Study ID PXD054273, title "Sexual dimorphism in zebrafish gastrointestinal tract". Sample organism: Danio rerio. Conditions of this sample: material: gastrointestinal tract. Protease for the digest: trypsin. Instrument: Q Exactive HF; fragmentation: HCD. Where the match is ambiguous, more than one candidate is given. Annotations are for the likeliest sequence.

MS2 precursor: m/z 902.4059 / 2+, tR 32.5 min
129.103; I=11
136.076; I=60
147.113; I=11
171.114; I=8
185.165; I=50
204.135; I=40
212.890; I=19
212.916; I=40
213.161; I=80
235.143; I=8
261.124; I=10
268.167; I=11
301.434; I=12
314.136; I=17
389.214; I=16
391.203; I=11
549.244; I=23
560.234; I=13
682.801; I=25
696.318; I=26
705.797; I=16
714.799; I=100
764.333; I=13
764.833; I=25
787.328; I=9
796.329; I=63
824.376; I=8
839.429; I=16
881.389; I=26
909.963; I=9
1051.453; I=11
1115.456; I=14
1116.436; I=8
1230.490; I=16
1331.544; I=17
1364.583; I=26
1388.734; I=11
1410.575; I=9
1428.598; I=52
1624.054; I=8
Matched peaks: 129.10 y1-H2O; 136.08 Y immonium; 147.11 y1; 185.17 a2; 204.14 y2; 213.16 b2; 261.12 YP internal; 314.14 PTD internal; 389.21 y4; 549.24 y5; 682.80 y13-CH4SO^2; 696.32 y6; 705.80 y13-H2O^2; 714.80 y13^2; 764.33 y14-CH4SO^2; 787.33 y14-H2O^2; 796.33 y14^2; 824.38 y7; 881.39 y8; 1115.46 y10; 1230.49 y11; 1331.54 y12; 1410.58 y13-H2O; 1428.60 y13
Peptide: VIYPTDSM[Oxidation]GQFC[Carbamidomethyl]GQGK
Chance of being right: 0.99
Molecular formula: C77H118N20O26S2
Neutral mass: 1802.797 Da